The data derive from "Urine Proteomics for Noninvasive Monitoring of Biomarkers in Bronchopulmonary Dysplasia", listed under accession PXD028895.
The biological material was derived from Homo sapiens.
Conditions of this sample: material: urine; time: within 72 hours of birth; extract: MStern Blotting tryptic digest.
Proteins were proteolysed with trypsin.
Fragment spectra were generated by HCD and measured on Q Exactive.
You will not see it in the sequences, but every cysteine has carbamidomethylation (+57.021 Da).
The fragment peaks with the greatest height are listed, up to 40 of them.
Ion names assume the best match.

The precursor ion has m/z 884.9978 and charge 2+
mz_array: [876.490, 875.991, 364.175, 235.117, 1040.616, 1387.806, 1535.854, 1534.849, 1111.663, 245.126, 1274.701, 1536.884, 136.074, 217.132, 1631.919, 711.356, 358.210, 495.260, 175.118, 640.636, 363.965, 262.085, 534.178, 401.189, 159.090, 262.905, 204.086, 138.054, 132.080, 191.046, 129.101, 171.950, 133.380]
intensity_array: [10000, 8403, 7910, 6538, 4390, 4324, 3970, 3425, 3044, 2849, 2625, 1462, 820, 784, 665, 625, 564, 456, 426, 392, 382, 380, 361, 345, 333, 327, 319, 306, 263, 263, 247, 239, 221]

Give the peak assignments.
- y(1), 175.118
- y(9), 1040.616
- y(10), 1111.663
- y(11), 1274.701
- y(12), 1387.806
- y(13), 1534.849
- y(14), 1631.919
- b(2), 235.117
- b(4), 495.260
- b(3)-H2O, 364.175
- b(6)-H2O, 711.356
- precursor-H2O++, 875.991
- precursor-NH3++, 876.490
- int(PF-CO), 217.132
- int(PF), 245.126
- int(PFL), 358.210
- immonium Y, 136.074
- immonium W, 159.090
- y(13) isotope, 1535.854

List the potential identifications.
  HPFLYAPTILLWAAR, probability 99%

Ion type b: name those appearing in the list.
b2 and b4.